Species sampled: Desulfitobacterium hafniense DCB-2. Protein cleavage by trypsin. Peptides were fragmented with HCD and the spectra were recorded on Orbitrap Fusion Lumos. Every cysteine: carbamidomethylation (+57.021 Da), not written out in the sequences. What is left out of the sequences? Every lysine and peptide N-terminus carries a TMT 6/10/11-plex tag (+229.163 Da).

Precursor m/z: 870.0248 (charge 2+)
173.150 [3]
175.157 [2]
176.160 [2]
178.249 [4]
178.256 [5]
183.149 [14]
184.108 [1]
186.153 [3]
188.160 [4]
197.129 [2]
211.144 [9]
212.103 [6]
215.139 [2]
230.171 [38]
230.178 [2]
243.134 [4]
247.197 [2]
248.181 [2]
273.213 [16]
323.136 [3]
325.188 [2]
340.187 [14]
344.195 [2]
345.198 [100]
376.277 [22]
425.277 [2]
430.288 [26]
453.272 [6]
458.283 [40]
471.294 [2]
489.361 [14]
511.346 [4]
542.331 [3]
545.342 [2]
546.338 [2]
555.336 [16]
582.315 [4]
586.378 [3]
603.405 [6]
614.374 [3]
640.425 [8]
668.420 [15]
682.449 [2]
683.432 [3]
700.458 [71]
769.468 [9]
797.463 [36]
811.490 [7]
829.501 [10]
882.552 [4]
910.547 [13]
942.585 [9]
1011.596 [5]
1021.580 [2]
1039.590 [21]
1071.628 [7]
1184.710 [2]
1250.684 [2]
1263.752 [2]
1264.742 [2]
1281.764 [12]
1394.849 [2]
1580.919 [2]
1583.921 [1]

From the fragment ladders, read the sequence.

For the precursor at m/z 870.0248 in charge state 2+, the neutral mass is 1738.035 Da.

Stepping through the y ions from the C-terminus, beginning from water plus a proton (19.018):
y1 376.277: +357.259 = K(+229.16)
y2 489.361: +113.084 = L/I
y3 603.405: +114.044 = N
y4 700.458: +97.053 = P
y5 829.501: +129.043 = E
y6 942.585: +113.084 = L/I
y7 1071.628: +129.043 = E
y8 1184.710: +113.082 = L/I
y9 1281.764: +97.054 = P
y10 1394.849: +113.085 = L/I
From the final y ion to the full peptide (MH+): 344.19 = D with the terminal +229.16

In the b series, reading runs from the N-terminus and begins at a proton (1.007):
b1 345.198: +344.191 = D with the terminal +229.16
b2 458.283: +113.085 = L/I
b3 555.336: +97.053 = P
b4 668.420: +113.084 = L/I
b5 797.463: +129.043 = E
b6 910.547: +113.084 = L/I
b7 1039.590: +129.043 = E
b9 1250.684: +211.094 = possibly N + P
MH+ minus water minus the last b ion: 470.35 = possibly K(+229.16) + L/I

matched_peptide = DLPIELEPNLK; calculated_mass = 1738.028 Da. Note that the steps do not separate L from I.

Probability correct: 99%
Fragment assignments: 183.149 -> internal LP-CO; 184.108 -> internal PN-CO; 211.144 -> internal LP; 212.103 -> internal PN; 215.139 -> internal IE-CO; 230.171 -> whole tag; 243.134 -> internal IE; 325.188 -> internal PNL; 340.187 -> internal PIE; 345.198 -> b1; 376.277 -> y1; 430.288 -> a2; 453.272 -> internal LPIE; 458.283 -> b2; 489.361 -> y2; 555.336 -> b3; 582.315 -> internal PIELE; 586.378 -> y3-NH3; 603.405 -> y3; 640.425 -> a4; 668.420 -> b4; 682.449 -> y4-H2O; 683.432 -> y4-NH3; 700.458 -> y4; 769.468 -> a5; 797.463 -> b5; 811.490 -> y5-H2O; 829.501 -> y5; 882.552 -> a6; 910.547 -> b6; 942.585 -> y6; 1011.596 -> a7; 1021.580 -> b7-H2O; 1039.590 -> b7; 1071.628 -> y7; 1184.710 -> y8; 1250.684 -> b9; 1263.752 -> y9-H2O; 1264.742 -> y9-NH3; 1281.764 -> y9; 1394.849 -> y10